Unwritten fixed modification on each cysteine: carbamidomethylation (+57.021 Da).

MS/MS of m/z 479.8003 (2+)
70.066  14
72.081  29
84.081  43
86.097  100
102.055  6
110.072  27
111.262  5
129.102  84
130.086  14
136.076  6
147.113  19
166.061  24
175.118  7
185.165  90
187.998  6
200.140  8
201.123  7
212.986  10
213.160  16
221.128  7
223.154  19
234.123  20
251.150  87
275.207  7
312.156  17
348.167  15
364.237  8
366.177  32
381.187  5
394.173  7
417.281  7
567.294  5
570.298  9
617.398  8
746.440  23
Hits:
1. LVETVAAKK (0.98)
Mods: none | Elemental formula: C43H79N11O13 | Precursor error: +0.2 ppm | Share of listed intensity explained: 56% | Source protein: Cellulose biosynthesis protein BcsQ (SAMN04488557_0875, A0A1I7MZP0) | Residues: 287-295 | Residues the ladder does not order: L1-V2, T4-V5
Ion assignments: Imm-L/I at 86.097, a2+ at 185.165, y1-H2O+ at 129.102, Imm-K-NH3 at 84.081, Imm-V at 72.081, y7+ at 746.440, y1+ at 147.113, b2+ at 213.160, y1-NH3+ at 130.086, y6+ at 617.398, y4+ at 417.281, y2+ at 275.207, Imm-E at 102.055

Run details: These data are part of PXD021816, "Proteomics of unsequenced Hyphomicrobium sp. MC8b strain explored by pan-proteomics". The sample was sourced from Hyphomicrobium sp. MC8b. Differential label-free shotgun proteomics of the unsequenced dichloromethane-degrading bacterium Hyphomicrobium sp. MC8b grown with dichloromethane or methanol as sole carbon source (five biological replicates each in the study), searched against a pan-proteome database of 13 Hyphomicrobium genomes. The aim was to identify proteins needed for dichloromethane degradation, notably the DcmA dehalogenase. The sample: strain: MC8b; material: cells; medium: mineral minimal medium; time: exponential phase; genome: PRJEB40967. Proteins were digested with trypsin. The mass spectrometer used for acquisition was Q Exactive HF.